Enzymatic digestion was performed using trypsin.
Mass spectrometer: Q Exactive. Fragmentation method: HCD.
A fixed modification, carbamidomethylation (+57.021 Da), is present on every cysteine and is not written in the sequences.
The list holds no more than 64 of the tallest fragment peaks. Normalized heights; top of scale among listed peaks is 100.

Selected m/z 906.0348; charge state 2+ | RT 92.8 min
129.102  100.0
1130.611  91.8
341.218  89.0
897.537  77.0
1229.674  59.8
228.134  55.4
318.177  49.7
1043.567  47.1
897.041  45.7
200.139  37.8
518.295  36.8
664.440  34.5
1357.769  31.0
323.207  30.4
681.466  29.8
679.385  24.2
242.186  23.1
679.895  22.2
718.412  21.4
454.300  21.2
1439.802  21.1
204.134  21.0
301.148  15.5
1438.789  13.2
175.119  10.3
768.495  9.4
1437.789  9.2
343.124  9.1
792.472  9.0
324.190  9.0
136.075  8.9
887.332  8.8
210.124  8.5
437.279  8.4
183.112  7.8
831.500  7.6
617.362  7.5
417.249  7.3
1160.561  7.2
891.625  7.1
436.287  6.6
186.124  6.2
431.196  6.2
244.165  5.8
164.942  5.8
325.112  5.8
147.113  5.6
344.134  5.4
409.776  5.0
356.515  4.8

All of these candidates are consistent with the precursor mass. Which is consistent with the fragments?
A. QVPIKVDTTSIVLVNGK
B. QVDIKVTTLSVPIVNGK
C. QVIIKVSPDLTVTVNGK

It is C, QVIIKVSPDLTVTVNGK.

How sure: 0.99
Assigned peaks: {"129.102": "y1-18", "147.113": "y1", "186.124": "y2-18", "200.139": "a2", "204.134": "y2", "210.124": "b2-18", "228.134": "b2", "242.186": "internal IK", "301.148": "y3-17", "318.177": "y3", "323.207": "b3-18", "324.190": "b3-17", "341.218": "b3", "417.249": "y4", "436.287": "b4-18", "437.279": "b4-17", "454.300": "b4", "518.295": "y5", "617.362": "y6", "664.440": "b6-17", "679.385": "y13^2", "681.466": "b6", "718.412": "y7", "768.495": "b7", "792.472": "y15^2", "831.500": "y8", "897.041": "parent-18^2", "897.537": "parent-18^2 isotope", "1043.567": "y10", "1130.611": "y11", "1229.674": "y12", "1357.769": "y13"}